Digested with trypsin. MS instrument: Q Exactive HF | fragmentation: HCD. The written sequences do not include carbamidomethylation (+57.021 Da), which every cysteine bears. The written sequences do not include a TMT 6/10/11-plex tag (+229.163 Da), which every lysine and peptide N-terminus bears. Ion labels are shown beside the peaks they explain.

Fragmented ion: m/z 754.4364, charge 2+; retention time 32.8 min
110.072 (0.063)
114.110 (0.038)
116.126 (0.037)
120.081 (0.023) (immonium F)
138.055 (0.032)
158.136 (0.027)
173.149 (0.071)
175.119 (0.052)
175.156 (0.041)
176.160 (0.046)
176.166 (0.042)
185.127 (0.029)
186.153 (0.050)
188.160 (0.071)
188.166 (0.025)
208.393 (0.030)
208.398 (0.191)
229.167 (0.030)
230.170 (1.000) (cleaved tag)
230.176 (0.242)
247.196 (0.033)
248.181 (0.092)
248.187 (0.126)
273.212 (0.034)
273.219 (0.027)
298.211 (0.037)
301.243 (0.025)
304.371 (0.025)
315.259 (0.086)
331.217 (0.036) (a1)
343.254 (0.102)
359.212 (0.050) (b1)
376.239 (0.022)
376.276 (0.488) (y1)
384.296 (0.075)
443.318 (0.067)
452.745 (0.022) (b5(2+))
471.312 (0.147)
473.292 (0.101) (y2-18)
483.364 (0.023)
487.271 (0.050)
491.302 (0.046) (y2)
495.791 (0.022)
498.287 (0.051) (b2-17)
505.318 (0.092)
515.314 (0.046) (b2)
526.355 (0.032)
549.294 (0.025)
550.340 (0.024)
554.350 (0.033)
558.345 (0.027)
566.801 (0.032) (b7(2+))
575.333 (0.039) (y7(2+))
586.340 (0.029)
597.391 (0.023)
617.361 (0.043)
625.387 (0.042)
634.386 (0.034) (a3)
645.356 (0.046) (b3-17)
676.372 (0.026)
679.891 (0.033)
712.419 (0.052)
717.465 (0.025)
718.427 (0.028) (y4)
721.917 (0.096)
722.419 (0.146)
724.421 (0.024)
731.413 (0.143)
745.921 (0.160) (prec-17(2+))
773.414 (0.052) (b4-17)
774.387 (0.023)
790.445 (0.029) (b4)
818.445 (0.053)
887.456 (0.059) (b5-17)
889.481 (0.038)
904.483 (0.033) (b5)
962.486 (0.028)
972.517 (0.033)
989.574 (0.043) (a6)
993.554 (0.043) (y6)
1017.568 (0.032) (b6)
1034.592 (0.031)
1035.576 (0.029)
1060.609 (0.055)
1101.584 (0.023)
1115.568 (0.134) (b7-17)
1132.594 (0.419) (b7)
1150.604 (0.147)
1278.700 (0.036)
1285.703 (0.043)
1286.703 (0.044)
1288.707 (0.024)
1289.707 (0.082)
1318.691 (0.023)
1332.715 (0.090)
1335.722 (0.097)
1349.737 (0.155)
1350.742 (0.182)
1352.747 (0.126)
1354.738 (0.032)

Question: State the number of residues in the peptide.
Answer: 8 amino acid residues.

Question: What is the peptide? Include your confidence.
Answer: ERFQNLDK
Probability: 0.98

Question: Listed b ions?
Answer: b1, b2, b4, b5, b6 and b7.

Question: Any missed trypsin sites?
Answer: Missed cleavage count: 1; located after R2.

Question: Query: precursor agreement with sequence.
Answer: Calculated m/z: 754.4353; error: +1.5 ppm.

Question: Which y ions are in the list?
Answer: y1, y2, y4, y6 and y7.